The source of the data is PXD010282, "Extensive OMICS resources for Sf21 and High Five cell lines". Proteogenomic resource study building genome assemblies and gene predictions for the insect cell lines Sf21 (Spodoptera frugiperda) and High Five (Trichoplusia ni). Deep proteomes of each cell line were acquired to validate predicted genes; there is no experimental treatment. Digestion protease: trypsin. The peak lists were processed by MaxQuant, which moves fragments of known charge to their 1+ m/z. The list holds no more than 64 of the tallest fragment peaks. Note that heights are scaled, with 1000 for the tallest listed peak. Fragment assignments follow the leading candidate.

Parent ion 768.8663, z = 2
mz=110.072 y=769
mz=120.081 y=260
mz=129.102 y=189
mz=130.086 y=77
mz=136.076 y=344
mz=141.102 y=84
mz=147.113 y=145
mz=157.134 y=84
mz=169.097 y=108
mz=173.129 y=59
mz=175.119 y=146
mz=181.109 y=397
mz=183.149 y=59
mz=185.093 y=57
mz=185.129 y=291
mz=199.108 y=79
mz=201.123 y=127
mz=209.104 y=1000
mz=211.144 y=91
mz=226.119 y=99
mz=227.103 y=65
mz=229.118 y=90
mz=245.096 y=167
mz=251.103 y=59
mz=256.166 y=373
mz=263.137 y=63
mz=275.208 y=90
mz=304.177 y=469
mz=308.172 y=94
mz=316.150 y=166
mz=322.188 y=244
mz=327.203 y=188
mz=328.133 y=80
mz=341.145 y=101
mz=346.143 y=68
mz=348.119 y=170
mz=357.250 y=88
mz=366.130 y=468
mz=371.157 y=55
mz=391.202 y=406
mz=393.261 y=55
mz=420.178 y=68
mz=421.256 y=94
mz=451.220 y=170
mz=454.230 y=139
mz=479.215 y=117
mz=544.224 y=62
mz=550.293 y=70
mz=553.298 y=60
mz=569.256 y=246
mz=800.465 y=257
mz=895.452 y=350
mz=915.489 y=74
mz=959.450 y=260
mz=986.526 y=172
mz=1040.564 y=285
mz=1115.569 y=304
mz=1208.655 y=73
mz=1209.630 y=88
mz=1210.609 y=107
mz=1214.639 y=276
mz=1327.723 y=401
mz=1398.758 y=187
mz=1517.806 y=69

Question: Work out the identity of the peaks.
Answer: 147.113 (y1); 391.202 (y3); 959.450 (y8); 251.103 (b2); 366.130 (b3); 479.215 (b4); 129.102 (y1-H2O); 130.086 (y1-NH3); 327.203 (y3-CH4SO); 895.452 (y8-CH4SO); 348.119 (b3-H2O); 451.220 (a4); 136.076 (imm. Y)

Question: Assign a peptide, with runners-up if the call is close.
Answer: YSDLVPQDIDPM[Oxidation]K, firm

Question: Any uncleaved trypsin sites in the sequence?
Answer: No, none.